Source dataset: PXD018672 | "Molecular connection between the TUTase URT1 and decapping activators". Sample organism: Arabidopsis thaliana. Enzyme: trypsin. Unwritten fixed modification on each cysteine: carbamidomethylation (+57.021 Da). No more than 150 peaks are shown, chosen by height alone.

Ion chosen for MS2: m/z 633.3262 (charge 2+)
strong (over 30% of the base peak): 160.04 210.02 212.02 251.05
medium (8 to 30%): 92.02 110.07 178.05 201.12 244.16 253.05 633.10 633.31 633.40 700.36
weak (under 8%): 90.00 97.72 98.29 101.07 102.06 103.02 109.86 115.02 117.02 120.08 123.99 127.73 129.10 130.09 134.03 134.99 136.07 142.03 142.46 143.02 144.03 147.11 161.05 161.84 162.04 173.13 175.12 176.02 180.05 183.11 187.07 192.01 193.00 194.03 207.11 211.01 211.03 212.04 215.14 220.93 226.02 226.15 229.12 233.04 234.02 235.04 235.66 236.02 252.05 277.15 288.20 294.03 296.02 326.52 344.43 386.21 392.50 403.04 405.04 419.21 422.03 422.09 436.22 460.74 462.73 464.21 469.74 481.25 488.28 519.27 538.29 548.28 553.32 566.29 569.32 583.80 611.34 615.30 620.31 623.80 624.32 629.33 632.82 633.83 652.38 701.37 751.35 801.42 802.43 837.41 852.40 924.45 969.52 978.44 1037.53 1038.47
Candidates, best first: {"VELSHPDAELR": 0.99}
Modifications: none; Theoretical neutral mass: 1264.6412 Da; Mass error: -2.6 ppm; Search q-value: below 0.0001; Observed mass: 1264.638 Da
Explained peaks:
| m/z | ion |
|---|---|
| 175.12 | y(1) |
| 288.20 | y(2) |
| 488.28 | y(4) |
| 700.36 | y(6) |
| 837.41 | y(7) |
| 419.21 | y(7)^2+ |
| 924.45 | y(8) |
| 462.73 | y(8)^2+ |
| 1037.53 | y(9) |
| 519.27 | y(9)^2+ |
| 583.80 | y(10)^2+ |
| 229.12 | b(2) |
| 566.29 | b(5) |
| 978.44 | b(9) |
| 548.28 | b(5)-H2O |
| 201.12 | a(2) |
| 538.29 | a(5) |
| 624.32 | parent-H2O^2+ |
| 102.06 | imm(E) |
| 110.07 | imm(H) |